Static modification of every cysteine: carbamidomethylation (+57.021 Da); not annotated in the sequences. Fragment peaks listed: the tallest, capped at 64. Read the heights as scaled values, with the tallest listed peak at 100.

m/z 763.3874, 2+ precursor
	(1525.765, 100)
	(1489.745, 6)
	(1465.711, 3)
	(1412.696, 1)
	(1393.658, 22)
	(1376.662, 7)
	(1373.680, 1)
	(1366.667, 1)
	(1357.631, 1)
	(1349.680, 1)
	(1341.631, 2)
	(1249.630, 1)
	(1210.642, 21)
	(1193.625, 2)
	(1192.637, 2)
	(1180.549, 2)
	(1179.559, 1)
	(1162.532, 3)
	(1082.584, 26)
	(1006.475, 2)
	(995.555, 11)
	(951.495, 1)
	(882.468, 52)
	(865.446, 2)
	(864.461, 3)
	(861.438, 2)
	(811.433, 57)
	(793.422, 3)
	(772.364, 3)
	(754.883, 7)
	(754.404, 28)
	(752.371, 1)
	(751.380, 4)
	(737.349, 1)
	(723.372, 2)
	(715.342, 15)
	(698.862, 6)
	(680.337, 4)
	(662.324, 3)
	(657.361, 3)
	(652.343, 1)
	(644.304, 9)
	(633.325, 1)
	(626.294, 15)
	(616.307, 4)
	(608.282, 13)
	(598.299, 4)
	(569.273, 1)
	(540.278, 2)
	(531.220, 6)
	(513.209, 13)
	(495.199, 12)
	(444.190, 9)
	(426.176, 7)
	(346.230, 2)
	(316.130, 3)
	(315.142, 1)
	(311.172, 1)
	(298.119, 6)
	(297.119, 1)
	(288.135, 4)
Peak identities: {"a_2": 288.14, "b_2-H2O": 298.12, "b_2": 316.13, "y_2": 346.23, "b_3-H2O": 426.18, "b_3": 444.19, "b_4-H2O": 513.21, "b_4": 531.22, "a_5": 616.31, "b_5-H2O": 626.29, "b_5": 644.30, "y_5": 657.36, "y_12^2": 698.86, "b_6": 715.34, "y_6": 754.40, "b_7": 772.36, "y_7-H2O": 793.42, "y_7": 811.43, "y_8-H2O": 864.46, "y_8-NH3": 865.45, "y_8": 882.47, "y_9": 995.56, "b_9": 1006.48, "y_10": 1082.58, "b_11-H2O": 1162.53, "b_11": 1180.55, "y_11-H2O": 1192.64, "y_11-NH3": 1193.63, "y_11": 1210.64, "b_12-H2O": 1376.66, "p": 1525.77}
Candidate: EWQSLAGPHSSK(+86.04)L
Chance of being right: 90%
Close rivals: none
Mods: hydroxyisobutyrylation on K12; Calculated mass: 1524.7573 Da; Error: +2.0 ppm; Share of listed intensity explained: 80%; Bond coverage: 10 of 12; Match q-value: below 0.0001; From protein: Peroxisomal bifunctional enzyme (Ehhadh, Q9DBM2); Protein positions: 706-718; Taxon: Mus musculus; Measured neutral mass: 1524.760 Da

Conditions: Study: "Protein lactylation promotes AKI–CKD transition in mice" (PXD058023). The sample was sourced from Mus musculus. Recorded for this sample: material: kidney. The protein sample was treated with trypsin for digestion. The mass spectrometer was timsTOF Pro. Peaks come from MaxQuant's processed lists, in which most multiply charged fragments are given as 1+.